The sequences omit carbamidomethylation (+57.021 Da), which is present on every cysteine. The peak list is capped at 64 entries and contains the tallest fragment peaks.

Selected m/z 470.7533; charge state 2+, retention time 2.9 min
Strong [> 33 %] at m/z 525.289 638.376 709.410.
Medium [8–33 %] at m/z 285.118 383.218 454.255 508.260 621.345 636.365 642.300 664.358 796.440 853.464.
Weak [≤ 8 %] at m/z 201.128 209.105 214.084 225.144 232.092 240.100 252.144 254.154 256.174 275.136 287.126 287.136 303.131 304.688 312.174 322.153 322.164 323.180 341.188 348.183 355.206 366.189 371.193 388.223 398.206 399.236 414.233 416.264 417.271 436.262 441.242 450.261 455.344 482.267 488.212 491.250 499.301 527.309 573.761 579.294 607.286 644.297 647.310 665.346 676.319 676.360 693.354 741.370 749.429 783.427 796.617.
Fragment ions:
  209.105 internal AH
  214.084 b3-H2O
  232.092 b3
  275.136 a4
  285.118 b4-H2O
  303.131 b4
  312.174 y2
  355.206 y7^2+
  366.189 y3-NH3
  383.218 y3
  398.206 b5-H2O
  454.255 y4
  508.260 y5-NH3
  525.289 y5
  621.345 y6-NH3
  638.376 y6
  709.410 y7
  796.440 y8
  853.464 y9
Best candidate: SGSALAAAHR
Posterior probability: 65%
Alternatives: SGSAIAAAHR 30%
Leucine and isoleucine cannot be told apart here.
Neutral mass: 939.492 Da

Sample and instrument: Taxonomy: Adineta vaga. The sample: material: whole animal soluble protein extract. The proteins underwent trypsin digestion. Acquisition instrument: timsTOF Pro.